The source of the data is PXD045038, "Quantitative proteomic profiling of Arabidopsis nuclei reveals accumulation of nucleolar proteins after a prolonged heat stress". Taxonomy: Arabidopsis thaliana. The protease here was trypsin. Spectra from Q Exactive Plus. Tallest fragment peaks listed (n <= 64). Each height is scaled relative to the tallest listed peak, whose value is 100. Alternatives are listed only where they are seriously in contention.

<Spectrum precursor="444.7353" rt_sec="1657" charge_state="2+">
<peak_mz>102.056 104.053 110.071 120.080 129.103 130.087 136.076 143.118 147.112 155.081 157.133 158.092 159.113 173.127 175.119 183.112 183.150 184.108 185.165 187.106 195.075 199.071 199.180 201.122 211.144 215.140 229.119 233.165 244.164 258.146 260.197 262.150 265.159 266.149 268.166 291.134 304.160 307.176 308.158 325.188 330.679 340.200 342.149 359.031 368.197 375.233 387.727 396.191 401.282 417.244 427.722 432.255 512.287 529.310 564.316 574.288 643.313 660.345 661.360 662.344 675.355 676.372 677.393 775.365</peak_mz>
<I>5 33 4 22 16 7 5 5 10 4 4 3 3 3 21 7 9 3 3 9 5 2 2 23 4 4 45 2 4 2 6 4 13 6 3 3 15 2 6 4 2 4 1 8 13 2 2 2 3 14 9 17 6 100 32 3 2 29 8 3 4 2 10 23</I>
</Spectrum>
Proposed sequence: IDMPGLSR
ID confidence: secure, 99%
Modifications: none
Chemical formula: C37H65N11O12S
Precursor mass error: +2.9 ppm
Bonds covered: 7 of 7
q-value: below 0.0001
Neutral mass: 887.456 Da
Labelled peaks: M immonium 104.053; int PG 155.081; y1-NH3 158.092; y1 175.119; a2 201.122; b2 229.119; int GLS 258.146; y2 262.150; y5(2+) 265.159; int PGL 268.166; y6(2+) 330.679; b3-H2O 342.149; y3 375.233; y4 432.255; y5-NH3 512.287; y5 529.310; y6-NH3 643.313; y6 660.345; y7 775.365
Likely also present: NPIFLER, charge 2, m/z 444.75; its peaks: y2 304.160; b3 325.188; y3 417.244; y4 564.316; y5 677.393